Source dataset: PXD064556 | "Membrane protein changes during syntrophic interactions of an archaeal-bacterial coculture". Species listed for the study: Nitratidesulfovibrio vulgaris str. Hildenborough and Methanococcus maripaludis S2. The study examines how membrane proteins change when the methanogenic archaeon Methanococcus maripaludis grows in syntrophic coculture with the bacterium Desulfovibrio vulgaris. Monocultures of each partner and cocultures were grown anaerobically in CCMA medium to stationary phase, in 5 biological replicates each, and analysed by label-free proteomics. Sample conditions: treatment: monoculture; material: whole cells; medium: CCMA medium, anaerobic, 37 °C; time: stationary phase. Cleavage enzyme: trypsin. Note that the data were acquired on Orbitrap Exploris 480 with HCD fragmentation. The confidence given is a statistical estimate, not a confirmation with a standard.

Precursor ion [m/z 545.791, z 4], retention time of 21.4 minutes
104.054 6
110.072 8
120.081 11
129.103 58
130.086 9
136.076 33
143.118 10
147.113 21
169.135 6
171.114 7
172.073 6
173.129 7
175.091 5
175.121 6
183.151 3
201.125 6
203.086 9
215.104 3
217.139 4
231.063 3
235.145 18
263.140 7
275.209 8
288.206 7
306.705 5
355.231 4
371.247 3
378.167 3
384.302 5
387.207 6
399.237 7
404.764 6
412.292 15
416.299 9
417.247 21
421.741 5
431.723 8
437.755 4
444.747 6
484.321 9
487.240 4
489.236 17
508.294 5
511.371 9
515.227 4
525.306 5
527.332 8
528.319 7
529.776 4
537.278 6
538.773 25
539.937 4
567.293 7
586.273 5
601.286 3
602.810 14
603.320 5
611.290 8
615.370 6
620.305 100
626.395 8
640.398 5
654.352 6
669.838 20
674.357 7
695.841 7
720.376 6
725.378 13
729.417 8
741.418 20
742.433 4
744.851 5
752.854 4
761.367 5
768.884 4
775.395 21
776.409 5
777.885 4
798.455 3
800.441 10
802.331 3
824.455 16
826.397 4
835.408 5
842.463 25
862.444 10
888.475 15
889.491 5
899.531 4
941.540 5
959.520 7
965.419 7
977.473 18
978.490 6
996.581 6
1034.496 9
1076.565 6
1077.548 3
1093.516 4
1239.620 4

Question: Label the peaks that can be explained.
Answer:
ion	m/z
y1	147.11
y2	275.21
y4	525.31
y5	654.35
y6	725.38
y7	862.44
y7^2	431.72
y8	977.47
y8^2	489.24
y9^2	538.77
y10	1239.62
y10^2	620.31
y11^2	669.84
y12^2	720.38
y13^2	777.89
b4	412.29
b6	626.40
b7	741.42
b8	842.46
b8^2	421.74
b9	941.54
y1-18	129.10
y1-17	130.09
y9-18^2	529.78
y10-18^2	611.29
y13-18^2	768.88
y14-18^2	826.40
b8-18	824.46
a4	384.30
internal IG-28	143.12
internal IG	171.11
internal TV-28	173.13
internal TV	201.13
internal VD	215.10
internal DD	231.06
internal VY-28	235.15
internal VY	263.14
internal YVD	378.17
internal YVDH	515.23
immonium H	110.07
immonium Y	136.08

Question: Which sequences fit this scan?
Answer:
- KIGIVDDTVYVDHAESYKK (almost certain, 99%)

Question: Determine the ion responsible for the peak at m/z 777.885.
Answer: m/z 777.885, ion y13^2, the last 13 residues (DTVYVDHAESYKK), charge 2+.